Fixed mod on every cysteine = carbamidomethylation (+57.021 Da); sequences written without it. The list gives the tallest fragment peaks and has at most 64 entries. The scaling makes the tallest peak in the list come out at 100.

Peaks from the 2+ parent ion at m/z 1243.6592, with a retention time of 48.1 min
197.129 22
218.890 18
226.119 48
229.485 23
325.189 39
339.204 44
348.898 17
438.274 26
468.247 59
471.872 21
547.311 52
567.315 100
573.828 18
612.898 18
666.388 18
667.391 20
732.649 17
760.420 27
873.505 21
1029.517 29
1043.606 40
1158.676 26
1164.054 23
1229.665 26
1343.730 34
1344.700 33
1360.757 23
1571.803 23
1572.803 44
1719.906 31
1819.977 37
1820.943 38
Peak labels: 547.311 -> y5, 760.420 -> y7 +NV, 873.505 -> y8 +L, 1043.606 -> y10 +GI, 1229.665 -> y12 +AN[Deamidated], 1344.700 -> y13 +D, 1572.803 -> y15 +DI, 1719.906 -> y16 +F, 1820.943 -> y17 +T, 197.129 -> b2 +VP, 325.189 -> b3 +Q, 438.274 -> b4 +I, 567.315 -> b5 +E, 666.388 -> b6 +V, 1029.517 -> b9 +TFD, 226.119 -> internal PQ, 339.204 -> internal PQI, 468.247 -> internal PQIE
Call: VPQIEVTFDIDAN[Deamidated]GILNVTAVEK [almost certain, 98%]
Mods: deamidation on N13; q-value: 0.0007; Precursor neutral mass: 2485.304 Da

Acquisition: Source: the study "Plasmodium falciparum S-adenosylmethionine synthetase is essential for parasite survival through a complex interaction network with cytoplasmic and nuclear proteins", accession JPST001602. Digestion: trypsin. Frag. method: HCD.